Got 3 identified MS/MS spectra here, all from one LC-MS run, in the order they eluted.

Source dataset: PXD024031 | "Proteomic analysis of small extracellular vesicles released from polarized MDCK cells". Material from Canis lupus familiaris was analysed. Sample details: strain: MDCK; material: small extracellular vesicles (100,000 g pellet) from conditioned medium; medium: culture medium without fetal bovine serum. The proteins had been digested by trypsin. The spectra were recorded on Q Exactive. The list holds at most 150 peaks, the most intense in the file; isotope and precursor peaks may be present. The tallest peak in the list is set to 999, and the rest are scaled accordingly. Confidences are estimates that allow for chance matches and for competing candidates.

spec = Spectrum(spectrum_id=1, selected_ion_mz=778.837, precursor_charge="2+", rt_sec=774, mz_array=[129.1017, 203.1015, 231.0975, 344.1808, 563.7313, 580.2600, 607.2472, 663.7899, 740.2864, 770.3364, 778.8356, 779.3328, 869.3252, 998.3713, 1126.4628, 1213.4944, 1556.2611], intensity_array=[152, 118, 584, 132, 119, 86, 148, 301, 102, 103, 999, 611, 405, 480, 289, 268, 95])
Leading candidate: TELSKEEC(cam)C(cam)STGR (very high, 99%)
Bond coverage: 7 of 12
Annotated peaks: 580.2600 y5, 740.2864 y6, 869.3252 y7, 998.3713 y8, 1126.4628 y9, 563.7313 y9^2, 1213.4944 y10, 607.2472 y10^2, 663.7899 y11^2, 231.0975 b2, 344.1808 b3, 203.1015 a2, 770.3364 precursor-17^2, 778.8356 precursor^2, 779.3328 precursor^2+i

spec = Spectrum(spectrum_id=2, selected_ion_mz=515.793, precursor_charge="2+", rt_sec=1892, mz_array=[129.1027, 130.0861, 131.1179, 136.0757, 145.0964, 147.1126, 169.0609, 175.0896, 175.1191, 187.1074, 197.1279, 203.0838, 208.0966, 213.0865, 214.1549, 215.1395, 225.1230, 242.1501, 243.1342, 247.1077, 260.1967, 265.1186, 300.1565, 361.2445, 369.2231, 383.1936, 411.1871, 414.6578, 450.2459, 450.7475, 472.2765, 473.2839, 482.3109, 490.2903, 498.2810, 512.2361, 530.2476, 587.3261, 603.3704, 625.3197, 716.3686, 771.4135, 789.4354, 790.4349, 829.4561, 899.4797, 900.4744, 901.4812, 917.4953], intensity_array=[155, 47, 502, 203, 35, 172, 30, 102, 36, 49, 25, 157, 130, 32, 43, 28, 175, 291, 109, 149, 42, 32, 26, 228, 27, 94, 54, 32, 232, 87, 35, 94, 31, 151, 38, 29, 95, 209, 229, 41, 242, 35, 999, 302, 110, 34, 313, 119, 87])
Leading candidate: LQGEIETLK (very high, 99%)
Bond coverage: 7 of 8
Annotated peaks: 147.1126 y1, 260.1967 y2, 361.2445 y3, 490.2903 y4, 603.3704 y5, 789.4354 y7, 917.4953 y8, 242.1501 b2, 129.1027 y1-18, 130.0861 y1-17, 472.2765 y4-18, 899.4797 y8-18, 900.4744 y8-17, 450.2459 y8-18^2, 225.1230 b2-17, 411.1871 b4-17, 214.1549 a2, 197.1279 TL-18 internal, 215.1395 TL internal, 243.1342 EI internal, 300.1565 GEI internal, 450.7475 y8-18^2+i, 790.4349 y7+i, 901.4812 y8-17+i
Likely co-fragmented peptide: MALENGGLAR, 2+, precursor 516.27. Ions: 175.1191 y1, 203.0838 b2, 473.2839 y5, 587.3261 y6, 716.3686 y7, 829.4561 y8

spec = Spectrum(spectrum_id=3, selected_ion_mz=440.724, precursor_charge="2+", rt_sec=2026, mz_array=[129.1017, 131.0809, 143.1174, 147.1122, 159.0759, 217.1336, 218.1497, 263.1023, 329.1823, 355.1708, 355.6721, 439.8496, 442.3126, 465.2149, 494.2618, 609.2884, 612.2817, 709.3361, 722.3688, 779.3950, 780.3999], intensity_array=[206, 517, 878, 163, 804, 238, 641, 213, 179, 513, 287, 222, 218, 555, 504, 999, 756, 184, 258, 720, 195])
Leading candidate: TGLDFEAK (very high, 99%)
Bond coverage: 6 of 7
From protein: Cadherin 3 (CDH3, A0A8I3NT32)
Protein positions: 597-604
Annotated peaks: 147.1122 y1, 218.1497 y2, 494.2618 y4, 609.2884 y5, 722.3688 y6, 779.3950 y7, 159.0759 b2, 129.1017 y1-18, 329.1823 y3-18, 131.0809 a2, 263.1023 DF internal, 780.3999 y7+i